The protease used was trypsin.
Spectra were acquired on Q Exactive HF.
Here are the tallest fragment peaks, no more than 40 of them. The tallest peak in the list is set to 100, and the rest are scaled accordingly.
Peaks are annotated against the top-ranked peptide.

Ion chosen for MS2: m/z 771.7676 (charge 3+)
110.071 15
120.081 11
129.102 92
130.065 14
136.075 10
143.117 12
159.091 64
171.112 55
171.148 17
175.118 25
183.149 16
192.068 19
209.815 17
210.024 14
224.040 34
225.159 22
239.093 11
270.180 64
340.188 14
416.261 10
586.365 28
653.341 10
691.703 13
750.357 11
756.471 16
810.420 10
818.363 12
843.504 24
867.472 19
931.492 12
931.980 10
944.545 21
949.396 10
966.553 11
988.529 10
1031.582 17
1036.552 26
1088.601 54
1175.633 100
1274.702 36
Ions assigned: y(1) +R at 175.118, y(5) at 653.341, y(7) +TL at 867.472, y(8) +V at 966.553, y(13)++ at 810.420, y(15)++ +EL at 931.492, y(17)++ +PL at 1036.552, b(2)-NH3 at 225.159, int(PLE) at 340.188, immonium H at 110.071, immonium W at 159.091
Best match: LKPLELTQTHWVTLHNINR
Estimated confidence: probable, 90%
Mass error: +2.4 ppm
Explained intensity: 23%
Cleavages seen: 7 of 18
Order taken from the database: L1-K2, P3-L4, E5-L6, T7-W11, T13-L14, H15-N18
Probable second peptide in the scan: VAVVSGSTSGIGLGIAR (2+), giving b(2) at 171.112, b(3) at 270.180, y(4) at 416.261, y(6) at 586.365, y(8) at 756.471, y(9) at 843.504, y(10) at 944.545, y(11) at 1031.582, y(12) at 1088.601, y(13) at 1175.633, y(14) at 1274.702